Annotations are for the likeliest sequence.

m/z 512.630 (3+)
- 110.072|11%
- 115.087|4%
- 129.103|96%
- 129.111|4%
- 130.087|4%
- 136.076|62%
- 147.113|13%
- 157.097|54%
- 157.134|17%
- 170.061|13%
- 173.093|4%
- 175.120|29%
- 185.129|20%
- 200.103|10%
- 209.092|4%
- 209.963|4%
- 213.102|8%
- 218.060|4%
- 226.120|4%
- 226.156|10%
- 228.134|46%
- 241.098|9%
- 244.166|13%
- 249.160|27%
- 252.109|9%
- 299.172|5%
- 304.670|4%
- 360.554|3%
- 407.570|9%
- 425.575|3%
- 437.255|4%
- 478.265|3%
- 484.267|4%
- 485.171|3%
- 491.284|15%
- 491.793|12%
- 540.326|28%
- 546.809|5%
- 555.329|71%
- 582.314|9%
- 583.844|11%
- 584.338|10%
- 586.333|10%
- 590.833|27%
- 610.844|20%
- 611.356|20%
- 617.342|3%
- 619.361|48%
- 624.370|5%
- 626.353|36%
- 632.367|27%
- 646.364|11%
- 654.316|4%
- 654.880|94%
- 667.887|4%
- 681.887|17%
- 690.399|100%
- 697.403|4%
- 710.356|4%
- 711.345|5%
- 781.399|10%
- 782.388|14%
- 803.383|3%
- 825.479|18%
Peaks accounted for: 147.113 = y1 | 555.329 = y10(2+) | 619.361 = y11(2+) | 654.880 = y12(2+) | 690.399 = y13(2+) | 157.097 = b1 | 228.134 = b2 | 299.172 = b3 | 617.342 = b12(2+) | 130.087 = y1-NH3 | 610.844 = y11-NH3(2+) | 646.364 = y12-NH3(2+) | 681.887 = y13-NH3(2+) | 129.103 = a1 | 200.103 = int(AQ) | 226.156 = int(PK)
Call: (carb)-LAAQGARPEAPKRK, probability 80%

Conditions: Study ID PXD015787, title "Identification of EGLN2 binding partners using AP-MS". Organism of origin: Homo sapiens. Sample details: material: cell lysate GST pull-down; extract: GST affinity purification, tryptic peptides. The peptides come from proteins digested with trypsin. Data were collected with HCD fragmentation on Q Exactive.